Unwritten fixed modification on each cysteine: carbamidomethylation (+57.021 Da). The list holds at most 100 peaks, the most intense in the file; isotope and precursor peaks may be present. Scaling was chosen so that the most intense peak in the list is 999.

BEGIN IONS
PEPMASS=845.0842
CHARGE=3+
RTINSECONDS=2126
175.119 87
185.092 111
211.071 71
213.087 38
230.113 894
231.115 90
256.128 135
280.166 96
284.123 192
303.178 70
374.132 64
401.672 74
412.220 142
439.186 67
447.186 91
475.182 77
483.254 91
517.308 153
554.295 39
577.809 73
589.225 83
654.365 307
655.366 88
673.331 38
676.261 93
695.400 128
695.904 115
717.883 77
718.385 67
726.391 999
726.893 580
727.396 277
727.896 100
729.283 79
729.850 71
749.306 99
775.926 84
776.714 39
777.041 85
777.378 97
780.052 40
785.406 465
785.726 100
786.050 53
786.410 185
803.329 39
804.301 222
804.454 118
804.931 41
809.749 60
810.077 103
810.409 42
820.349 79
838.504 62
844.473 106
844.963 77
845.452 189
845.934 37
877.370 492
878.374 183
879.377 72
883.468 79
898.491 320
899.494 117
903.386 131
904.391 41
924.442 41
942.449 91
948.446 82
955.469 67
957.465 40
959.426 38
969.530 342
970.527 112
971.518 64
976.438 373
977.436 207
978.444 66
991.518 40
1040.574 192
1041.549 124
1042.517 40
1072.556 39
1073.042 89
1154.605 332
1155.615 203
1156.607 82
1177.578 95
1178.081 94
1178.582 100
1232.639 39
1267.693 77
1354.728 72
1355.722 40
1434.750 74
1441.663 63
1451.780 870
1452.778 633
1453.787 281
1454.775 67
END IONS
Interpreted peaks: 175.119 = y_1+ +R, 303.178 = y_2+ +Q, 517.308 = y_4+ +TL, 654.365 = y_5+ +H, 785.406 = y_6+ +M, 898.491 = y_7+ +L, 969.530 = y_8+ +A, 1040.574 = y_9+ +A, 1154.605 = y_10+ +N, 577.809 = y_10++, 1267.693 = y_11+ +L, 1354.728 = y_12+ +S, 1451.780 = y_13+ +P, 726.391 = y_13++, 775.926 = y_14++ +V, 883.468 = y_17++ +SAG, 1072.556 = y_20++ +YTN, 1434.750 = y_13-NH3+, 717.883 = y_13-NH3++, 185.092 = internal-PS, 412.220 = internal-PSLN, 483.254 = internal-PSLNA, 554.295 = internal-PSLNAA, 655.366 = y_5+ 13C, 718.385 = y_13-NH3++ 13C, 726.893 = y_13++ 13C, 727.396 = y_13++ 13C2, 727.896 = y_13++ 13C3, 786.410 = y_6+ 13C, 899.494 = y_7+ 13C, 970.527 = y_8+ 13C, 1155.615 = y_10+ 13C, 1355.722 = y_12+ 13C, 1452.778 = y_13+ 13C, 1453.787 = y_13+ 13C2
Proposed peptide: [Acetyl]-M[Oxidation]AEYTNSAGVPSLNAALMHTLQR
Estimated confidence: 0.90
Modified residues: acetylation on the N-terminus and oxidation on M1 | Mass error: +8.2 ppm | Bond coverage: 15 of 22 | Source protein: Golgi SNAP receptor complex member 1 (GOSR1, O95249) | Position in protein: 88-110

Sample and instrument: This sample is of Homo sapiens origin. Recorded for this sample: run type: fraction series; strain: Hep3B; material: cells; health: hepatocellular carcinoma; method: Q Exactive, data-dependent LC-MS/MS; fraction: fraction 16. The peptide ions were fragmented by HCD.